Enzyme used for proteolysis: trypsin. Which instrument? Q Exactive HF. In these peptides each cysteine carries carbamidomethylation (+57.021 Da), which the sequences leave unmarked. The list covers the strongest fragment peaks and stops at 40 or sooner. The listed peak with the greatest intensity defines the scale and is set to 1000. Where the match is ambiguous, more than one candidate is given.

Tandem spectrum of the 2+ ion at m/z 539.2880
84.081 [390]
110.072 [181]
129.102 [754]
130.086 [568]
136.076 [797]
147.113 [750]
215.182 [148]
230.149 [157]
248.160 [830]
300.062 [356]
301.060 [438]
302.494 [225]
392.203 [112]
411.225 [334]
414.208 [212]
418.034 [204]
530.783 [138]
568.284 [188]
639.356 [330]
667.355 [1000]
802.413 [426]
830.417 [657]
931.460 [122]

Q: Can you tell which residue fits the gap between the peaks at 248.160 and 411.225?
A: A gap of 163.065 fits tyrosine (Y), residue mass 163.063.

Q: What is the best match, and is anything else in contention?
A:
  REQPGVYTK (confidence 99%)

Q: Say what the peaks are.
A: 84.081: imm K-NH3; 129.102: y1-H2O; 130.086: y1-NH3; 136.076: imm Y; 147.113: y1; 230.149: y2-H2O; 248.160: y2; 411.225: y3; 414.208: b3; 568.284: b5; 639.356: a6; 667.355: b6; 830.417: b7; 931.460: b8

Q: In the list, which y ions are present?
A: y1, y2 and y3.

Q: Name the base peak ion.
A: The peak at m/z 667.355 comes from b6, that is, the first 6 residues (REQPGV), charge 1+.

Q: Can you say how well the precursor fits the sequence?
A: Computed m/z 539.2880, giving 0.0 ppm error.